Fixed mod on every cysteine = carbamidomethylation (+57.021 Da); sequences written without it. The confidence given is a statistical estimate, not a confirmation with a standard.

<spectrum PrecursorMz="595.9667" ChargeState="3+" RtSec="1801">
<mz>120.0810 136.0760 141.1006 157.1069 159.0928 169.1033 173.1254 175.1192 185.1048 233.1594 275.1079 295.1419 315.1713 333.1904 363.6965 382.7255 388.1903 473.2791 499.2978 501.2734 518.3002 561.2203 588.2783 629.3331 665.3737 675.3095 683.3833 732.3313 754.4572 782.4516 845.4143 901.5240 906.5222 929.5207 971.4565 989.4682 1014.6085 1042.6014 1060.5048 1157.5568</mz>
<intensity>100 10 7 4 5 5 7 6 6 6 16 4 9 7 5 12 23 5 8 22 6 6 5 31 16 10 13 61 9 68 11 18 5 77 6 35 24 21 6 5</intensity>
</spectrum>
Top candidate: (+26)-TM(ox)LLQPAGSLGSYSYR
Confidence: 85%
Close rivals: something else - 15%
Precursor error: +0.9 ppm | Share of listed intensity explained: 37% | Bond coverage: 11 of 15 | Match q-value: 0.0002 | From protein: Prostaglandin-H2 D-isomerase (PTGDS, P41222) | Residues: 93-108 | Observed mass: 1784.878 Da
Fragment matches:
- 732.3313: y6
- 989.4682: y9
- 629.3331: b5
- 388.1903: b3
- 501.2734: b4
- 275.1079: b2
- 845.4143: y7
- 675.3095: y5
- 136.0760: immonium Y
- 175.1192: y1
- 1060.5048: y10
- 971.4565: y9-18
- 588.2783: y4
- 473.2791: a4
- 1157.5568: y11
- 157.1069: y1-18

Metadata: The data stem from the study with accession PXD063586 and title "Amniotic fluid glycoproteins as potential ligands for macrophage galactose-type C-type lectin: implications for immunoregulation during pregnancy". Source species: Homo sapiens. Recorded for this sample: material: amniotic fluid. The protein sample was treated with trypsin for digestion. The mass spectrometer used for acquisition was Orbitrap Exploris 480.